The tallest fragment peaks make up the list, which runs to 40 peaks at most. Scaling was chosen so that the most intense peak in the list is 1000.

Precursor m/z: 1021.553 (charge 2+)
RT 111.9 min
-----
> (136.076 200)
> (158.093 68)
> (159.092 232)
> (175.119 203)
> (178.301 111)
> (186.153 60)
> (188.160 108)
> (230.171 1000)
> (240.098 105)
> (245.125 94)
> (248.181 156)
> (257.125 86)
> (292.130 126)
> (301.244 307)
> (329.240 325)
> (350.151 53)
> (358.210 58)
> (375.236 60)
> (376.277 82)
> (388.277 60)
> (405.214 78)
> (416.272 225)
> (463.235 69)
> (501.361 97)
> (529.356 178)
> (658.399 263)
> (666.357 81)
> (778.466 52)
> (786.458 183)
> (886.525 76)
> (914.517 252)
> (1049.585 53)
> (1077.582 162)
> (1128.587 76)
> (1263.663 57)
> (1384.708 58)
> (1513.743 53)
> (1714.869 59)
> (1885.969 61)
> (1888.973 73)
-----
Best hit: [TMT6plex]-VSLEQQYWLYQLSR (99%)
PTMs: a TMT 6/10/11-plex tag on the N-terminus
Explained intensity: 85%
Bonds covered: 11 of 13
Protein: Spectrin beta chain (Sptbn4, Q8VIE5)
Protein positions: 1717-1730
Measured neutral mass: 2041.091 Da
Residues the ladder does not order: Y10-Q11, L12-S13
Assignments: imm Y (136.076), y1-NH3 (158.093), imm W (159.092), y1 (175.119), intact tag (230.171), y2-NH3 (245.125), QQ internal (257.125), QY internal (292.130), a1 (301.244), b1 (329.240), YW internal (350.151), y3-NH3 (358.210), y3 (375.236), a2 (388.277), LYQ internal (405.214), b2 (416.272), YWL internal (463.235), a3 (501.361), b3 (529.356), b4 (658.399), y5 (666.357), b5 (786.458), a6 (886.525), b6 (914.517), a7 (1049.585), b7 (1077.582), y8 (1128.587), b8 (1263.663), y10 (1384.708), y11 (1513.743)

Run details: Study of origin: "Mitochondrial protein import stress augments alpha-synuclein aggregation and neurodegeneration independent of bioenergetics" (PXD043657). This one is from Mus musculus. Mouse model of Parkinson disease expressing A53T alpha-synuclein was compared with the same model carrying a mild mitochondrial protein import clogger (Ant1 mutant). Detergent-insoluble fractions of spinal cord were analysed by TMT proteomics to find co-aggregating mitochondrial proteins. Triton X-100 insoluble spinal cord fraction, EasyPep trypsin/Lys-C digestion, TMT labelling, pooled, high-pH reversed-phase fractionation into 8 fractions, 135 min nanoLC gradient, Orbitrap Fusion Lumos, MS2 at 50k resolution. Conditions of this sample: material: spinal cord, Triton X-100 insoluble fraction; extract: 0.5% Triton X-100 insoluble fraction. Enzymatic digestion was performed using trypsin. Instrument: Orbitrap Fusion Lumos.